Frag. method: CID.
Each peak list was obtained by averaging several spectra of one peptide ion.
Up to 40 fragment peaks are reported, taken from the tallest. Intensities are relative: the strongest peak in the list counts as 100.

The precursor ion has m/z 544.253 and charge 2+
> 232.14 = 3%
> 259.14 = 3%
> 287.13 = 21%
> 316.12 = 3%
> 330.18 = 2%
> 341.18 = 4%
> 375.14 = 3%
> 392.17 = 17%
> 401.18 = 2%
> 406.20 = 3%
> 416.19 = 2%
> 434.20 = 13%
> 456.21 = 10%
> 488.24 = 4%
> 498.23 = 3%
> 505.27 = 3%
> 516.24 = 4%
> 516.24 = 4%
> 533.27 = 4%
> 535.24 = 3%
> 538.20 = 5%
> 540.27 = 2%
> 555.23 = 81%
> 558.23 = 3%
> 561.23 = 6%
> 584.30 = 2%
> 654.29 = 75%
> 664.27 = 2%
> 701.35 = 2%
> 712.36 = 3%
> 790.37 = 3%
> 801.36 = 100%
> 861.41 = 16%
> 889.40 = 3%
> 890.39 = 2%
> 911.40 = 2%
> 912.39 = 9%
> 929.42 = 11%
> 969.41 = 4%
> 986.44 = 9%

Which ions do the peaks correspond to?
m/z 232.14: y2
m/z 392.17: y3
m/z 555.23: y4
m/z 654.29: y5
m/z 801.36: y6
m/z 401.18: y6(2+)
m/z 929.42: y7
m/z 986.44: y8
m/z 287.13: b3
m/z 434.20: b4
m/z 533.27: b5
m/z 375.14: y3-NH3
m/z 538.20: y4-NH3
m/z 912.39: y7-NH3
m/z 969.41: y8-NH3
m/z 416.19: b4-H2O
m/z 516.24: b5-NH3
m/z 259.14: a3
m/z 406.20: a4
m/z 505.27: a5
m/z 535.24: prec-H2O(2+)

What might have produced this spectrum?
  TGQFVYC(+57.02)GR (confidence 99%)

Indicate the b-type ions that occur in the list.
b3, b4 and b5.